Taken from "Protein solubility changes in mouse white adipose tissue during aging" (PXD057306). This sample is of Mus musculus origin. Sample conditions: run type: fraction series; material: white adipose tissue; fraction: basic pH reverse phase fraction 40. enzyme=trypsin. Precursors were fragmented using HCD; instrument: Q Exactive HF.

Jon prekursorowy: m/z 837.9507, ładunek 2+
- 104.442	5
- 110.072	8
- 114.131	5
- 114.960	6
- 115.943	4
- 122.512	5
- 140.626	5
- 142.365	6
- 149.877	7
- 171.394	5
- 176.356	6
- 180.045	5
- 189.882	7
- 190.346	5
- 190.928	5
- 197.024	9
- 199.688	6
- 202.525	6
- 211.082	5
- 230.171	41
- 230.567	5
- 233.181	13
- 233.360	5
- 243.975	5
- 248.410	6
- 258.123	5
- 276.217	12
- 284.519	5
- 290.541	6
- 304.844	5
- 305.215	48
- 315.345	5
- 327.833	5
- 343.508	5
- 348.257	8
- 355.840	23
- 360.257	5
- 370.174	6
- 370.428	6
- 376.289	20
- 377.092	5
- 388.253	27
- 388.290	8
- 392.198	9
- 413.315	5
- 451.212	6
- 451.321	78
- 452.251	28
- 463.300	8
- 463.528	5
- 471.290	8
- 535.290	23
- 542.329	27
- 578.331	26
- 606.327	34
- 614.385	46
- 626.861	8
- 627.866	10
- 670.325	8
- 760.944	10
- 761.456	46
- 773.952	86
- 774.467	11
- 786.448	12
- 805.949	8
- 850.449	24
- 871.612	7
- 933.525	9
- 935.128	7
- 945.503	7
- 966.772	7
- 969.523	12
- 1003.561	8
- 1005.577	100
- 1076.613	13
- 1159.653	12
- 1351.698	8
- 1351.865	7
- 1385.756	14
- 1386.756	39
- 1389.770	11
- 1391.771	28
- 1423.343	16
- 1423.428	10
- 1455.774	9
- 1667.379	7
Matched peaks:
1005.577: y5
451.321: y1
305.215: intact tag
614.385: y2
761.456: y3
606.327: b3-64
452.251: b1
850.449: b5-64
535.290: b2-64
1076.613: y6
1159.653: y7-64
392.198: int(PFF)
805.949: p-64^2+
670.325: b3
First choice: (tmtpro)-M(ox)M(ox)APFFYK(tmtpro)
Certainty: confident
Mods: a TMTpro tag on the N-terminus, oxidation on M1, oxidation on M2 and a TMTpro tag on K8; Share of listed intensity explained: 38%; Protein: Plasma protease C1 inhibitor (Serping1, P97290); Location: 313-320; Protein's organism: Mus musculus; Order not fixed by the main ion series: P4-F5